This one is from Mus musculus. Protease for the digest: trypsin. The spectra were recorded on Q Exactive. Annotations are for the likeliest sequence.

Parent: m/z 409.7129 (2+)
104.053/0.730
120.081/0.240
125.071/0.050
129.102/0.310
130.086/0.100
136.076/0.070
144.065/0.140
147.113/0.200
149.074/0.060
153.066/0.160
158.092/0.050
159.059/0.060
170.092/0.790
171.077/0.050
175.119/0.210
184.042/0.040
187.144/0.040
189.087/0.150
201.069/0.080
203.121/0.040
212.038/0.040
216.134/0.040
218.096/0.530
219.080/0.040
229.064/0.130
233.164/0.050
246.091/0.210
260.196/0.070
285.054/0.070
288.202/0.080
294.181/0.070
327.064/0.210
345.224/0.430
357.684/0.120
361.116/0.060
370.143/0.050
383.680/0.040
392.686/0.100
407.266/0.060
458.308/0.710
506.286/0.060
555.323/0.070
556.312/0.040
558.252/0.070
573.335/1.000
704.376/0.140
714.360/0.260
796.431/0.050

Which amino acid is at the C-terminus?
Arginine, R.

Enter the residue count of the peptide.
7 amino acid residues.

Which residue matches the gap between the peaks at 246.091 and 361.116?
The gap amounts to 115.025; the matching residue is aspartate (D) at residue mass 115.027.

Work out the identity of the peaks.
y1 +R 175.119
y2 +L 288.202
y3 +G 345.224
y4 +L 458.308
y5 +D 573.335
y6 +M 704.376
b2 +NM 246.091
b3 +D 361.116
y1-NH3 158.092
y5-H2O 555.323
y5-NH3 556.312
b2-NH3 229.064
a2 218.096
immonium M 104.053

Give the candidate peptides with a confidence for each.
NMDLGLR - 99%